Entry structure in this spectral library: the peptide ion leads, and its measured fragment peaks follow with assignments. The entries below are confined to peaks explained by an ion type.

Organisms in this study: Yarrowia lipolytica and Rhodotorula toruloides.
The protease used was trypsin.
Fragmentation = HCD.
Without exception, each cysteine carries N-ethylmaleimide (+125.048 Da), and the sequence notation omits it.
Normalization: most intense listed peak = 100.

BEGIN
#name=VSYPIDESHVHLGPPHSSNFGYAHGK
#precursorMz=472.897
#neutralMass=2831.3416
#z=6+
mass & Intensity & Ion \\
110.070 & 45 & imm H \\
120.080 & 41 & imm F \\
136.074 & 100 & imm Y \\
159.112 & 18 & a2 \\
187.106 & 13 & b2 \\
204.133 & 21 & y2 \\
217.080 & 12 & int. ES \\
332.159 & 16 & b3-H2O \\
341.192 & 27 & y3 \\
412.229 & 27 & y4 \\
447.221 & 16 & b4 \\
569.271 & 44 & y16^3 \\
575.292 & 22 & y5 \\
632.313 & 41 & y6 \\
676.996 & 12 & y19^3 \\
699.830 & 16 & y13^2 \\
728.340 & 24 & y14^2 \\
758.353 & 38 & y21^3 \\
779.379 & 14 & y7 \\
784.882 & 12 & y15^2 \\
796.046 & 12 & y22^3 \\
853.410 & 15 & y16^2 \\
980.454 & 13 & y9 \\
1067.488 & 20 & y10 \\
END
Conf.: firm

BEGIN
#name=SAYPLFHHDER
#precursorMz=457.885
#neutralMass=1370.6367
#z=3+
mass & Intensity & Ion \\
110.070 & 5 & imm H \\
131.080 & 41 & a2 \\
136.074 & 100 & imm Y \\
159.075 & 15 & b2 \\
175.118 & 13 & y1 \\
183.148 & 17 & int. PL-CO \\
211.143 & 15 & int. PL \\
233.127 & 4 & int. YP-CO \\
257.137 & 3 & int. FH-CO \\
261.122 & 5 & int. YP \\
278.626 & 3 & y4^2 \\
285.133 & 5 & int. FH \\
304.160 & 55 & y2 \\
322.138 & 3 & b3 \\
347.156 & 14 & y5^2 \\
350.841 & 21 & y8^3 \\
358.211 & 5 & int. PLF \\
390.150 & 3 & int. HHD \\
405.195 & 6 & y9^3 \\
419.188 & 7 & b4 \\
420.690 & 21 & y6^2 \\
477.232 & 18 & b8^2 \\
495.269 & 4 & int. PLFH \\
525.758 & 100 & y8^2 \\
537.217 & 4 & int. FHHD \\
556.247 & 24 & y4 \\
598.286 & 4 & y9-H2O^2 \\
598.779 & 3 & y9-NH3^2 \\
607.290 & 33 & y9^2 \\
642.808 & 3 & y10^2 \\
693.305 & 28 & y5 \\
747.355 & 20 & int. PLFHHD \\
840.372 & 29 & y6 \\
953.454 & 12 & b8 \\
1050.508 & 4 & y8 \\
END
Conf.: firm

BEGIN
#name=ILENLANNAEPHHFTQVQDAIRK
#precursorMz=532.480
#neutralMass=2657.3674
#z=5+
mass & Intensity & Ion \\
186.086 & 10 & int. AN \\
199.179 & 43 & a2 \\
200.138 & 10 & y3-NH3^2 \\
226.081 & 10 & int. EN-H2O \\
227.174 & 28 & b2 \\
229.092 & 18 & int. NN \\
235.117 & 12 & int. PH \\
244.091 & 15 & int. EN \\
300.130 & 13 & int. ANN \\
357.176 & 23 & int. LEN \\
470.260 & 63 & b4 \\
487.334 & 18 & y4 \\
526.281 & 52 & y13^3 \\
555.349 & 17 & a5 \\
566.318 & 10 & b5-NH3 \\
583.344 & 50 & b5 \\
592.976 & 28 & y15^3 \\
602.360 & 36 & y5 \\
630.990 & 30 & y16^3 \\
669.004 & 62 & y17^3 \\
671.864 & 27 & y11^2 \\
692.682 & 21 & y18^3 \\
730.417 & 52 & y6 \\
740.393 & 13 & y12^2 \\
788.919 & 100 & y13^2 \\
829.488 & 18 & y7 \\
844.434 & 13 & y14-H2O^2 \\
853.440 & 17 & y14^2 \\
888.960 & 27 & y15^2 \\
END
Conf.: firm

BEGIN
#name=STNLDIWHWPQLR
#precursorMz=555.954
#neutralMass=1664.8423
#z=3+
mass & Intensity & Ion \\
110.070 & 4 & imm H \\
159.091 & 8 & imm W \\
161.091 & 17 & a2 \\
171.075 & 5 & b2-H2O \\
175.118 & 5 & y1 \\
189.086 & 19 & b2 \\
200.138 & 5 & int. NL-CO \\
228.133 & 6 & int. NL \\
303.128 & 4 & b3 \\
324.144 & 6 & int. WH \\
343.160 & 6 & int. NLD \\
418.729 & 14 & y6^2 \\
511.769 & 14 & y7^2 \\
513.314 & 41 & y4 \\
549.951 & 18 & precursor-H2O^3 \\
568.310 & 20 & y8^2 \\
625.825 & 42 & y9^2 \\
682.366 & 38 & y10^2 \\
699.393 & 33 & y5 \\
730.875 & 17 & y11-NH3^2 \\
739.388 & 100 & y11^2 \\
781.400 & 5 & y12-NH3^2 \\
789.913 & 8 & y12^2 \\
836.452 & 24 & y6 \\
1022.530 & 16 & y7 \\
1135.614 & 3 & y8 \\
1250.639 & 3 & y9 \\
END
Conf.: firm